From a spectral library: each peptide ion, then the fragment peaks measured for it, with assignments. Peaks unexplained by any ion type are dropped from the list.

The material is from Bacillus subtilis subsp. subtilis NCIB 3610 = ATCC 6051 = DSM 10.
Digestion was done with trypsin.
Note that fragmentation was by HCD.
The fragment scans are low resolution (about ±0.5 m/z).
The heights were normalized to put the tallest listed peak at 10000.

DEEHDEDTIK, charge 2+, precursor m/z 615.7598
m=217.08 h=8036 <a2>
m=242.17 h=3058 <y2-18>
m=245.07 h=6196 <b2>
m=260.14 h=5594 <y2>
m=361.15 h=5143 <y3>
m=429.33 h=10000 <y7^2>
m=483.07 h=2406 <a4>
m=511.11 h=4656 <b4>
m=558.42 h=1814 <y9^2>
m=605.26 h=1768 <y5>
m=720.26 h=7929 <y6>
m=755.18 h=3578 <b6>
m=857.23 h=5460 <y7>
m=858.37 h=1925 <y7 13C>
m=870.21 h=7335 <b7>
m=953.19 h=7513 <b8-18>
m=954.29 h=2455 <b8-18 13C>
m=968.37 h=1785 <y8-18>
m=971.23 h=4656 <b8>
m=972.34 h=1676 <b8 13C>
m=986.32 h=2272 <y8>
Chance of being right: 0.99

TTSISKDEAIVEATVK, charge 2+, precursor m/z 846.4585
m=203.10 h=2017 <b2>
m=229.13 h=2376 <y2-17>
m=246.16 h=3618 <y2>
m=272.10 h=10000 <b3-18>
m=347.21 h=2494 <y3>
m=385.09 h=2814 <b4-18>
m=401.22 h=1626 <y4-17>
m=418.22 h=3532 <y4>
m=547.17 h=3107 <y5>
m=646.17 h=3442 <y6>
m=716.22 h=1608 <b7-17>
m=733.23 h=1432 <b7>
m=759.44 h=1720 <y7>
m=830.28 h=3328 <y8>
m=959.56 h=1477 <y9>
m=1046.69 h=2797 <b10>
m=1074.51 h=4070 <y10>
m=1075.38 h=1607 <y10 13C>
Chance of being right: 0.99